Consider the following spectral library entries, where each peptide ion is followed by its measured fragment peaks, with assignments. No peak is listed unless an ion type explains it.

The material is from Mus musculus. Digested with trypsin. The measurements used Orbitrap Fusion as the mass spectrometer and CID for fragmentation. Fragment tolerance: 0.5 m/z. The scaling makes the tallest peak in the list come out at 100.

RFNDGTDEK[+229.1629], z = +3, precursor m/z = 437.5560
253.35 3 y(2) 2+
311.08 32 y(3) 2+
346.31 6 b(6) 2+
376.31 13 y(1)
403.75 4 b(7) 2+
431.67 100 precursor-H2O 3+
459.49 12 b(8)-H2O 2+
468.23 10 b(8) 2+
505.40 8 y(2)
602.45 3 y(3)-H2O
620.48 4 y(3)
673.42 2 b(6)-H2O
691.46 6 b(6)
806.52 3 b(7)
Confidence: 99%

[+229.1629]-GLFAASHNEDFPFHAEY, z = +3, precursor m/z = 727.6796
514.46 7 b(8) 2+
519.31 2 y(4)
578.93 15 b(9) 2+
600.93 53 b(14) 3+
624.70 49 b(15) 3+
636.59 42 b(10) 2+
667.70 100 b(16) 3+
689.68 5 b(5)
703.35 4 y(11) 2+
710.19 34 b(11) 2+
758.66 9 b(12) 2+
763.50 10 y(6)
764.40 6 y(6) M+1
776.44 12 b(6)
818.34 12 y(14) 2+
831.93 15 b(13) 2+
900.86 14 b(14) 2+
910.48 11 y(7)
913.54 2 b(7)
936.26 14 b(15) 2+
1025.55 4 y(8)
1268.68 5 y(10)
Confidence: 99%